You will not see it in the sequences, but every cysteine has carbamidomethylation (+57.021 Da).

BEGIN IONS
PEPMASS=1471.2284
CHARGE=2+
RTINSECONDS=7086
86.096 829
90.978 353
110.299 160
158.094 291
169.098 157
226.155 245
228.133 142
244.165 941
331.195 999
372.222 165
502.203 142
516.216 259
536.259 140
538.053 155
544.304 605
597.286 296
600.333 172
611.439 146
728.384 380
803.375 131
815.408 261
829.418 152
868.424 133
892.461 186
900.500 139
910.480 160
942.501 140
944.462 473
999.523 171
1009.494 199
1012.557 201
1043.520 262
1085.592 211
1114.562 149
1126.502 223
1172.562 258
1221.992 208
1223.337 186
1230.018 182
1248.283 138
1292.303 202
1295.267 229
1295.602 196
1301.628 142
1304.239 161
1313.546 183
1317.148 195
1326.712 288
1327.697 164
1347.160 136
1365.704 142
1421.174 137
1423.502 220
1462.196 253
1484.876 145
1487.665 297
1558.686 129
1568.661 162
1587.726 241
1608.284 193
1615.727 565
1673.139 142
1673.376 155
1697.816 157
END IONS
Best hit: LSDIGIETVADLVGADAEEVGDDINVSPK
Match probability: 90%
PTMs: none | Calculated mass: 2940.4452 Da | Precursor error: -1.0 ppm | Backbone bonds with an ion: 14 of 28 | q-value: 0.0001 | Taxon: Haloferax mediterranei | Observed mass: 2940.442 Da
Marked peaks: 244.165 y2; 331.195 y3; 544.304 y5; 944.462 y9; 1043.520 y10; 1172.562 y11; 1301.628 y12; 1487.665 y14; 1558.686 y15; 1615.727 y16; 728.384 b7; 829.418 b8; 999.523 b10; 1114.562 b11; 1326.712 b13; 226.155 y2-H2O; 1697.816 y17-NH3; 910.480 b9-H2O; 1365.704 b14-H2O; 1462.196 p-H2O 2+; 228.133 internal IN; 86.096 Imm-L/I

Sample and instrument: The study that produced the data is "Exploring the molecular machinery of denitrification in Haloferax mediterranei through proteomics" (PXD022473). The sample under study is from Haloferax mediterranei ATCC 33500. Proteins were subjected to digestion with trypsin. Peptides were fragmented with CID.